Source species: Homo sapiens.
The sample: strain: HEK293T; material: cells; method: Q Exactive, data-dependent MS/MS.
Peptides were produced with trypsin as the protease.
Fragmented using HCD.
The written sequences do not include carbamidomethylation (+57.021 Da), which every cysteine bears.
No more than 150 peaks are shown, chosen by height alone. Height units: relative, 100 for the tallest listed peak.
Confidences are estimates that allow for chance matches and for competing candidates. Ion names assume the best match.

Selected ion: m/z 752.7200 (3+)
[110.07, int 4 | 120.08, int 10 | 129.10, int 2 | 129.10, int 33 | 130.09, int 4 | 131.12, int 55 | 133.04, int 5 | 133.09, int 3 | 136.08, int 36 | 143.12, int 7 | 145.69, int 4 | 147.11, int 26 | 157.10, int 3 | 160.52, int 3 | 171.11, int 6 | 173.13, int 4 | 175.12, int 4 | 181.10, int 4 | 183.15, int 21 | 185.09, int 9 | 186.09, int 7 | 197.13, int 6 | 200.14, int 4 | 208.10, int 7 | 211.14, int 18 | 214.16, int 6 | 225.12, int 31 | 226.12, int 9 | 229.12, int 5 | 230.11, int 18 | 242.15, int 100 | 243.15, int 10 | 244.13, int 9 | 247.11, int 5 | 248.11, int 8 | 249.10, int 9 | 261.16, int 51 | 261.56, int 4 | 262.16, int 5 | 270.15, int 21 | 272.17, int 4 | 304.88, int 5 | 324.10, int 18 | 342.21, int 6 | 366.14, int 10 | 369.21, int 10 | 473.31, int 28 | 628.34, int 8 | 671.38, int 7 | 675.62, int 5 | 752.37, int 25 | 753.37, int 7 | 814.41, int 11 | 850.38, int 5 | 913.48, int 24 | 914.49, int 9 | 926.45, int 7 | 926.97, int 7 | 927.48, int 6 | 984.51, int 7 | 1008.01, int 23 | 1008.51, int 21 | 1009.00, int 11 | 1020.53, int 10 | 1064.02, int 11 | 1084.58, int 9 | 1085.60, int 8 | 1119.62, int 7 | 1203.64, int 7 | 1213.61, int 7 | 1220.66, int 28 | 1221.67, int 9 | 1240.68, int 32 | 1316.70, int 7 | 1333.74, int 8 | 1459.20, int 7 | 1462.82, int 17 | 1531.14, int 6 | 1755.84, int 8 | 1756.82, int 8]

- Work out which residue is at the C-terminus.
  Lysine [K].

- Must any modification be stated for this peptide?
  None.

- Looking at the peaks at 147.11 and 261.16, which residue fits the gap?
  Here the gap is 114.05, a match for asparagine (N) with its residue mass of 114.04.

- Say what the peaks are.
  b2 = 242.15, y2 = 261.16, Imm-Y = 136.08, y1-H2O = 129.10, b2-NH3 = 225.12, y4 = 473.31, y10 = 1220.66, y1 = 147.11, y16^2 = 1008.01, y16^2 M+1 = 1008.51, internal TQ = 230.11, internal YC = 324.10, y12 = 1462.82, y16^2 M+2 = 1009.00, Imm-F = 120.08, b2 M+1 = 243.15, y8 = 1020.53, y10 M+1 = 1221.67, y2-NH3 = 244.13, y11 = 1333.74, y11-NH3 = 1316.70, y9 = 1119.62, y10-NH3 = 1203.64, a2 = 214.16, y3-H2O = 342.21, Imm-C(cam) = 133.04, internal DL = 229.12, y1-NH3 = 130.09

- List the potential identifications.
  IQYCTQEITVFREDLVNK
How sure: 0.99

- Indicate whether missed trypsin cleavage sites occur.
  1 skipped, after R12.

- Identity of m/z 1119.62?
  Assignment for m/z 1119.62: y9, i.e. the last 9 residues (VFREDLVNK), charge 1+.